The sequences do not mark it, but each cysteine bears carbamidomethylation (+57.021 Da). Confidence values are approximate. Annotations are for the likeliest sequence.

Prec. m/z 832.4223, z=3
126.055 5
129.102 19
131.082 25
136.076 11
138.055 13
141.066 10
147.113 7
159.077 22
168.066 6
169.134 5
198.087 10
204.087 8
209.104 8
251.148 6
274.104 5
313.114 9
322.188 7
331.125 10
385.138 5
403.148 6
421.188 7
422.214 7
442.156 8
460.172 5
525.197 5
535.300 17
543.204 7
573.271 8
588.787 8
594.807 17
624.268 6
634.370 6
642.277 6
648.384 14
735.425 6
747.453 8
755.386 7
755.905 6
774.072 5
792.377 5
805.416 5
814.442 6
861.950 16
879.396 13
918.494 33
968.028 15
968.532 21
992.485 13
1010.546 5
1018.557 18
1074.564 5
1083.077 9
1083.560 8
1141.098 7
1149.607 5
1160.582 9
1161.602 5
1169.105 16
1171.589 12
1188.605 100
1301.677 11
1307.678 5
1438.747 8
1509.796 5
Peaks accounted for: 147.113: y1 +K; 131.082: y2^2+ +N; 421.188: y3 +C; 792.377: y6 +NKE; 879.396: y7 +S; 992.485: y8 +L; 1188.605: y10 +PV; 594.807: y10^2+; 1301.677: y11 +I; 1438.747: y12 +H; 1509.796: y13 +A; 861.950: y15^2+ +NV; 918.494: y16^2+ +L; 968.028: y17^2+ +V; 1018.557: y18^2+ +T; 1083.077: y19^2+ +E; 1169.105: y21^2+ +GD; 159.077: b2 +GT; 331.125: b4 +GD; 460.172: b5 +E; 1307.678: b13; 129.102: y1-H2O; 1171.589: y10-NH3; 1074.564: y19-NH3^2+; 1160.582: y21-NH3^2+; 141.066: b2-H2O; 198.087: b3-H2O; 313.114: b4-H2O; 442.156: b5-H2O; 543.204: b6-H2O; 642.277: b7-H2O; 588.787: b12-H2O^2+; 209.104: AH internal; 251.148: HI internal; 274.104: TGD internal; 322.188: AHI internal; 403.148: TGDE internal; 422.214: NVAH internal; 968.532: y17^2+ M+1
Peptide candidates:
#1 GTGDETVLNVAHIPVLSNKECNK: very strong, 99%
Modifications: only the fixed ones | Precursor error: -1.4 ppm | Explained intensity: 74% | Protein match: Macrophage stimulating 1 (mst1, A0A8P4K5J9) | Precursor neutral mass: 2494.245 Da

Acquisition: Sample: Dicentrarchus labrax. Sample conditions: material: blood serum. enzyme=trypsin. Recorded on Orbitrap Exploris 480.